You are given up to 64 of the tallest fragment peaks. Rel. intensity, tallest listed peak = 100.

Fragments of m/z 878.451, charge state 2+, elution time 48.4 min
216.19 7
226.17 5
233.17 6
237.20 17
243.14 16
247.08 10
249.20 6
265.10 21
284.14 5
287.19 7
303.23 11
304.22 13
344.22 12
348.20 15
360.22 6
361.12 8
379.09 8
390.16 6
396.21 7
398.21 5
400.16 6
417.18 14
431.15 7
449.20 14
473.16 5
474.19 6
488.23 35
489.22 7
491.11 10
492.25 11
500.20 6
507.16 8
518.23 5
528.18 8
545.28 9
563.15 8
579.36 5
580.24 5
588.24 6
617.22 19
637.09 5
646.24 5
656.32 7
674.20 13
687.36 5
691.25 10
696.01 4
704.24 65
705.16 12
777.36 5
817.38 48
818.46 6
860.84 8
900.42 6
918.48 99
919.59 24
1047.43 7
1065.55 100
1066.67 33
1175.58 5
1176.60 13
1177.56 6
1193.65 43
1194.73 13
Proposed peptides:
1. ALYTNQFTLSEALER | 99%
Mods: none
Chemical formula: C78H122N20O26
Intensity explained: 71%
Backbone bonds with an ion: 11 of 14
Source protein: 1-(5-phosphoribosyl)-5-[(5-phosphoribosylamino)methylideneamino] imidazole-4-carboxamide isomerase (hisA, O35006)
Fragment matches: 304.22: y2+, 417.18: y3+, 488.23: y4+, 617.22: y5+, 704.24: y6+, 817.38: y7+, 918.48: y8+, 1065.55: y9+, 1193.65: y10+, 348.20: b3+, 449.20: b4+, 563.15: b5+, 691.25: b6+, 287.19: y2-NH3+, 687.36: y6-NH3+, 900.42: y8-H2O+, 1047.43: y9-H2O+, 1175.58: y10-H2O+, 1176.60: y10-NH3+, 431.15: b4-H2O+, 545.28: b5-H2O+, 674.20: b6-NH3+, 489.22: y4+ M+1, 705.16: y6+ M+1, 818.46: y7+ M+1, 919.59: y8+ M+1, 1066.67: y9+ M+1, 1177.56: y10-NH3+ M+1, 1194.73: y10+ M+1

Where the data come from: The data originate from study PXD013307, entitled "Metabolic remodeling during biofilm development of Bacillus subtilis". Source species: Bacillus subtilis subsp. subtilis NCIB 3610 = ATCC 6051 = DSM 10. The sample: strain: NCIB 3610; material: pellicle biofilm cells; time: 28 h. The digest was prepared with trypsin. Fragmented using HCD. Fragment m/z values are accurate only to about 0.5.